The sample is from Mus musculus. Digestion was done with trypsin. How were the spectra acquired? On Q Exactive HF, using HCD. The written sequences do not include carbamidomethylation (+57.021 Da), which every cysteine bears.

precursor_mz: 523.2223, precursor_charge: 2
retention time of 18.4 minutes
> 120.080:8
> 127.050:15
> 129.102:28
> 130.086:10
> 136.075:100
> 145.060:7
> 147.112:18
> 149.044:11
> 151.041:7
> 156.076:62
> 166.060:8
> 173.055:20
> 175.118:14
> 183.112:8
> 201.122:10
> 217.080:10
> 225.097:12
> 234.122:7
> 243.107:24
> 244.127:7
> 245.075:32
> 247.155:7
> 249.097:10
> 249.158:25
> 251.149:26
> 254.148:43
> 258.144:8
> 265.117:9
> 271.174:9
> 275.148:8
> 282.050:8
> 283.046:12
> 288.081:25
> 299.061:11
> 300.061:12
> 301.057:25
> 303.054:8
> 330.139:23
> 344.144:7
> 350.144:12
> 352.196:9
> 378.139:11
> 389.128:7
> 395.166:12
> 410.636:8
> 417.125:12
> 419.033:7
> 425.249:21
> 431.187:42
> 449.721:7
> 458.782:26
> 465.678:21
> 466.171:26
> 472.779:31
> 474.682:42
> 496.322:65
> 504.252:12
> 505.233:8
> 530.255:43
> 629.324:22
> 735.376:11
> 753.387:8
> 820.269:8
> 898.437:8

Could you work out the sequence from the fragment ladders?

The 2+ precursor at m/z 523.2223 corresponds to a neutral mass of 1044.430 Da.

y series | from C-terminus | start H2O + H+ (19.018):
y1 156.076: +137.058 = H
y2 243.107: +87.031 = S
y3 330.139: +87.032 = S
y4 431.187: +101.048 = T
y5 530.255: +99.068 = V
y6 629.324: +99.069 = V
Between the last y ion and the whole peptide (MH+): 416.11 = a gap that this step does not resolve

b series, reading in from the N-terminus, initial value a proton (1.007):
b2 173.055: +172.048 = a gap that fits D + G (order open)
b3 288.081: +115.026 = D
b4 417.125: +129.044 = E

What the steps support is [gap 172.048]DEVVTSSH; they leave the rest open.

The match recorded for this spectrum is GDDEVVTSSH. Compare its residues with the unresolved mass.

Gap 172.048 -> GD (172.048)
The peptide's calculated mass is 1044.436 Da.

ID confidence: 0.99
Ion assignments: 145.060: a2, 156.076: y1, 173.055: b2, 225.097: y2-H2O, 243.107: y2, 288.081: b3, 330.139: y3, 344.144: internal DEV, 389.128: a4, 417.125: b4, 431.187: y4, 530.255: y5, 629.324: y6